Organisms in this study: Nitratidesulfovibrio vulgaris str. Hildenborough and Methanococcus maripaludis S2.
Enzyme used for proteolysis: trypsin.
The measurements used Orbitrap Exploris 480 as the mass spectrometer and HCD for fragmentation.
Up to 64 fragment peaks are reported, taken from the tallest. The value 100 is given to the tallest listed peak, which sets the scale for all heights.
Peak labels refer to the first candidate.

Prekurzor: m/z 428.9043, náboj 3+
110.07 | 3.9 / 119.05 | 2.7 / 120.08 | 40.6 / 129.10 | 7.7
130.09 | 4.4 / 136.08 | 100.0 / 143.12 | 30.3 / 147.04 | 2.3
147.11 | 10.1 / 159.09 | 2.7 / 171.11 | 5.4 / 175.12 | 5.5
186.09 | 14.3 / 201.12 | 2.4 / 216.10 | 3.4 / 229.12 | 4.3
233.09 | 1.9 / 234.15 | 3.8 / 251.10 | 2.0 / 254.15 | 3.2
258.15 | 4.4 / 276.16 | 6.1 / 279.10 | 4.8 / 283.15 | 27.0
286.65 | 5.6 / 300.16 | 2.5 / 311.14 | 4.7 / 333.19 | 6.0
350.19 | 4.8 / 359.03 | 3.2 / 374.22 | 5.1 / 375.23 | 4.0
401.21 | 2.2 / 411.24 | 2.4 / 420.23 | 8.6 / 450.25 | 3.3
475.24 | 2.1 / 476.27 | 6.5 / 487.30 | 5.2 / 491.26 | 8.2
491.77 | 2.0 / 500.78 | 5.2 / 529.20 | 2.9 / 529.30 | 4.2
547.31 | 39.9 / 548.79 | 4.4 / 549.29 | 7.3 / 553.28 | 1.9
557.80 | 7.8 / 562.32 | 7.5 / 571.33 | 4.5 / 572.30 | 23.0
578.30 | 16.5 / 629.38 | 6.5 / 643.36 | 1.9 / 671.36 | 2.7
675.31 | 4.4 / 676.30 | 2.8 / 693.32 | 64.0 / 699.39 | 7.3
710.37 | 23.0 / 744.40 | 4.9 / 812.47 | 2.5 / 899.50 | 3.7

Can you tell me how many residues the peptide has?
A total of 13 residues.

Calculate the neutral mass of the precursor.
Evaluating 3 × (m/z − 1.00728) gives 1283.691 Da.

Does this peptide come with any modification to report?
The answer is no.

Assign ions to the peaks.
143.12: a2, 147.11: y1, 557.80: y11++, 129.10: y1-H2O, 562.32: y6, 699.39: y7, 549.29: y11-NH3++, 171.11: b2, 500.78: y10++, 350.19: y7++, 548.79: y11-H2O++, 130.09: y1-NH3, 110.07: Imm-H, 234.15: y2, 899.50: y9, 450.25: y9++, 812.47: y8, 491.77: y10-H2O++

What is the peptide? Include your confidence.
GLNTSLHGASISK
Conf.: near certain
Other contenders: -
Looks chimeric with: FYATVEK, 2+, precursor 429.23. Ions: 276.16: y2, 311.14: b2, 375.23: y3, 476.27: y4, 547.31: y5, 710.37: y6